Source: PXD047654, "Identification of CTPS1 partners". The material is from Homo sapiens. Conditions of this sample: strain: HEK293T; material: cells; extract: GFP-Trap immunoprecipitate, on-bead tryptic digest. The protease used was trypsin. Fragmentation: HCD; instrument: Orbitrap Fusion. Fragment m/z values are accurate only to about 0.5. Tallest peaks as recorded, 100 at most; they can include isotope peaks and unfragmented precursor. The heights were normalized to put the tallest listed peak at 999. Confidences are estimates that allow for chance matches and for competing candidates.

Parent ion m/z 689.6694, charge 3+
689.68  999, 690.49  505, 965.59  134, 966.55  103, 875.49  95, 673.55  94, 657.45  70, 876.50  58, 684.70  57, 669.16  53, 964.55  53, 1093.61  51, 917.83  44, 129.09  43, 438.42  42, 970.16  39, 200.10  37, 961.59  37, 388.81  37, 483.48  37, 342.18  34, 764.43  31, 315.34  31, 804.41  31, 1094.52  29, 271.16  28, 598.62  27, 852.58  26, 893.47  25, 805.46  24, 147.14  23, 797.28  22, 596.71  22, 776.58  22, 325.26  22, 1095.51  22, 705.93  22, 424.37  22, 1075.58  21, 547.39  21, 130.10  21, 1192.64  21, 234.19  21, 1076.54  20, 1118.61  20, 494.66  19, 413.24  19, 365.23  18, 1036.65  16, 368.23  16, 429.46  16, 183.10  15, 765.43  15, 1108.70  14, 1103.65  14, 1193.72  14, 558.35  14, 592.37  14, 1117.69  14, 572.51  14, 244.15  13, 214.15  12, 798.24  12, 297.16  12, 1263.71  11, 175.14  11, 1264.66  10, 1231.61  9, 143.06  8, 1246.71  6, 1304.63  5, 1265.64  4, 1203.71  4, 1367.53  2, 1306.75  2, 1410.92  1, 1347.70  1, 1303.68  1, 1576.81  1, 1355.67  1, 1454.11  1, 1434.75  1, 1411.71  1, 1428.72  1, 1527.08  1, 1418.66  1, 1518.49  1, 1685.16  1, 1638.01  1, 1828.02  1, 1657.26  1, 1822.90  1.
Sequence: TERGNVFAVEAENREMSK
Confidence: almost certain, 99%
Formula: C85H139N27O31S
Precursor error: +0.6 ppm
Backbone bonds with an ion: 11 of 17
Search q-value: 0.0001
Protein: 3'-5' RNA helicase YTHDC2 (YTHDC2, Q9H6S0)
Position in protein: 148-165
Neutral mass: 2065.986 Da
Order not fixed by the main ion series: T1-N5, N13-E15
Assigned peaks: 875.49 b8 | 657.45 b6 | 964.55 y8 | 1093.61 y9 | 917.83 b16^2 | 129.09 y1-H2O | 438.42 b8^2 | 764.43 y6 | 804.41 b7 | 1094.52 y9 M+1 | 893.47 y7 | 147.14 y1 | 596.71 y10^2 | 705.93 y12^2 | 547.39 y9^2 | 1192.64 y10 | 234.19 y2 | 365.23 y3 | 183.10 y3^2 | 765.43 y6 M+1 | 1103.65 b10 | 1193.72 y10 M+1 | 558.35 b5 | 1263.71 y11 | 1264.66 y11 M+1 | 1246.71 y11-NH3 | 1303.68 b12